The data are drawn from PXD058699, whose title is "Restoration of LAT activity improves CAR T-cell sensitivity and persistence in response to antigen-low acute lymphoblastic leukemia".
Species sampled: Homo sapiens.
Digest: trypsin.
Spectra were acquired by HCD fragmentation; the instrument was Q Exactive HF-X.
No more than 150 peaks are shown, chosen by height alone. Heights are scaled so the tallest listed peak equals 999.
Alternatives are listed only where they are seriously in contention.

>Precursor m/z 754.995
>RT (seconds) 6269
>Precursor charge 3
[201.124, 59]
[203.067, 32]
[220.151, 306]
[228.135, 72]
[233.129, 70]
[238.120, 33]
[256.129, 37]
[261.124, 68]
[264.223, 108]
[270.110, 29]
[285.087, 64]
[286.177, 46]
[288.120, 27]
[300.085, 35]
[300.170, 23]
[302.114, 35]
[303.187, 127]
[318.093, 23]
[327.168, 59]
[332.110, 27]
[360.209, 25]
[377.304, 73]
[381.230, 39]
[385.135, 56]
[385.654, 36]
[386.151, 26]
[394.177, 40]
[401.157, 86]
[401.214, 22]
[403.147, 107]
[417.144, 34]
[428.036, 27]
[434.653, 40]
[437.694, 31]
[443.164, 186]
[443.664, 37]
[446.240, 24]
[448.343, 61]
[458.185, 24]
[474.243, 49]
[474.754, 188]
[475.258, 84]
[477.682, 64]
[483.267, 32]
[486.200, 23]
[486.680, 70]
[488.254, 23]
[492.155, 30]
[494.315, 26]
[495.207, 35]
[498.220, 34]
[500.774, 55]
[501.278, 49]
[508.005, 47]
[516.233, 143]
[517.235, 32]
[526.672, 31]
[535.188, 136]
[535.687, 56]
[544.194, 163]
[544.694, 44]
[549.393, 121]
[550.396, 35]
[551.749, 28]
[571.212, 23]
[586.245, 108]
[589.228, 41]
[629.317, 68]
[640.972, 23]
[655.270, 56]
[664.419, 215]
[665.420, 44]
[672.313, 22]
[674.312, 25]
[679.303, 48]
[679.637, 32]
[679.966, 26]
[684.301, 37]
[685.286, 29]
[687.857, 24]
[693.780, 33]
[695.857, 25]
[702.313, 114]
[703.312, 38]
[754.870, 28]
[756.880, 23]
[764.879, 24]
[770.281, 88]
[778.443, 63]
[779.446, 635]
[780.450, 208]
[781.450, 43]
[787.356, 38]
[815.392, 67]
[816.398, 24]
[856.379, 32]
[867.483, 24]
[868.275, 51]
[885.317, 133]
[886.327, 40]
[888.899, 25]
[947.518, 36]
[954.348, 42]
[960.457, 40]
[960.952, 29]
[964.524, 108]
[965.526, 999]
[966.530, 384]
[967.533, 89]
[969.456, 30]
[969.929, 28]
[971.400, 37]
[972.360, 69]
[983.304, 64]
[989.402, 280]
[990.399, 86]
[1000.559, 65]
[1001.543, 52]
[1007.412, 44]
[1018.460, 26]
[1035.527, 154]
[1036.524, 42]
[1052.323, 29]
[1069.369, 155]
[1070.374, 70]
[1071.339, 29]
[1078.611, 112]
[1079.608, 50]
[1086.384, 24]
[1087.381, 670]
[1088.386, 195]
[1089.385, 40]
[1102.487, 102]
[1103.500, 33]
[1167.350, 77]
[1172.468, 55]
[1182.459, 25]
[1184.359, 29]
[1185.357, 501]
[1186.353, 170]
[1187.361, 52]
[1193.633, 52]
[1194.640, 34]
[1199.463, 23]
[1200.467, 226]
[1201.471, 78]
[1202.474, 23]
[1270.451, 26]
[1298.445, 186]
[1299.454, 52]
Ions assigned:
203.067,internal DS
220.151,b2
264.223,y2
270.110,internal DTA-18
286.177,internal TAL
288.120,internal DTA
300.085,internal DDS-18
300.170,internal IW
302.114,internal WD
303.187,b3-98
318.093,internal DDS
332.110,internal DDT
360.209,b4-98
377.304,y3
385.654,b7-98^2
403.147,internal DDTA
417.144,internal WDD
443.164,b8-98^2
443.664,b8-98^2 isotope
448.343,y4
458.185,b4
474.754,y8-17^2
475.258,y8-17^2 isotope
483.267,y8^2
486.680,b9-98^2
492.155,b8^2
544.194,b10-98^2
544.694,b10-98^2 isotope
549.393,y5
550.396,y5 isotope
586.245,b5
655.270,b6-98
664.419,y6
665.420,y6 isotope
693.780,b12-98^2
779.446,y7
780.450,y7 isotope
781.450,y7 2nd isotope
868.275,b7
885.317,b8-98
886.327,b8-98 isotope
947.518,y8-18
965.526,y8
966.530,y8 isotope
967.533,y8 2nd isotope
972.360,b9-98
983.304,b8
1052.323,b9-18
1078.611,y9
1079.608,y9 isotope
1087.381,b10-98
1088.386,b10-98 isotope
1089.385,b10-98 2nd isotope
1167.350,b10-18
1185.357,b10
1186.353,b10 isotope
1187.361,b10 2nd isotope
1193.633,y10
1194.640,y10 isotope
1200.467,b11-98
1201.471,b11-98 isotope
1202.474,b11-98 2nd isotope
1270.451,a11
1298.445,b11
1299.454,b11 isotope
Possible identities:
#1 R[Label:13C(6)]GT[Phospho]GQS[Phospho]DDSDIWDDTALIK[Label:2H(4)]	99%
Mods: a heavy SILAC label on R1, phosphorylation on T3, phosphorylation on S6 and a SILAC label on K19
Calculated mass: 2261.9488 Da
Explained intensity: 65%
Cleavages seen: 14 of 18
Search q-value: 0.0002
Protein match: Survival motor neuron protein (SMN1, Q16637)
Protein positions: 23-41
Protein's organism: Homo sapiens
Measured neutral mass: 2261.963 Da
Order taken from the database: R1-G2, T3-G4, S6-D7, I18-K19